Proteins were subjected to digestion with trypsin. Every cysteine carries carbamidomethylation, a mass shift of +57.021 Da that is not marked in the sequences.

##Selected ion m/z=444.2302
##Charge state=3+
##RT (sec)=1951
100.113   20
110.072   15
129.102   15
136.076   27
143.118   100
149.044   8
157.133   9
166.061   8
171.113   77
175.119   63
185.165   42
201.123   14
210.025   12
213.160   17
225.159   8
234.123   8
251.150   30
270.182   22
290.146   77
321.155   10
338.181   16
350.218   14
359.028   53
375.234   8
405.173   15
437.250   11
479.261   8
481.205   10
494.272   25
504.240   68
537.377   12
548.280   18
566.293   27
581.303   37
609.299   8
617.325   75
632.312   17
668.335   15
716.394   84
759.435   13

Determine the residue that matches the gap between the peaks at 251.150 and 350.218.
The distance between the peaks is 99.068, which fits the residue mass of valine (V), 99.068.

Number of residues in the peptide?
Its length is 12 residues.

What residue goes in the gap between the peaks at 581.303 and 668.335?
Peak-to-peak difference 87.032; matches serine (S), residue mass 87.032.

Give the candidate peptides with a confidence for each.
{"LHVESPSSGVYR": "99%"}

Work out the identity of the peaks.
110.072 [imm(H)], 136.076 [imm(Y)], 175.119 [y1], 251.150 [b2], 321.155 [y2-NH3], 338.181 [y2], 350.218 [b3], 437.250 [y3], 479.261 [b4], 494.272 [y4], 548.280 [b5-H2O], 566.293 [b5], 581.303 [y5], 609.299 [y11++], 668.335 [y6]

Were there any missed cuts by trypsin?
None were missed.

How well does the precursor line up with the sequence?
The error is +0.8 ppm, given a calculated m/z of 444.2298.

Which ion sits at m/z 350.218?
That's b3 at m/z 350.218, in other words the first 3 residues (LHV), charge 1+.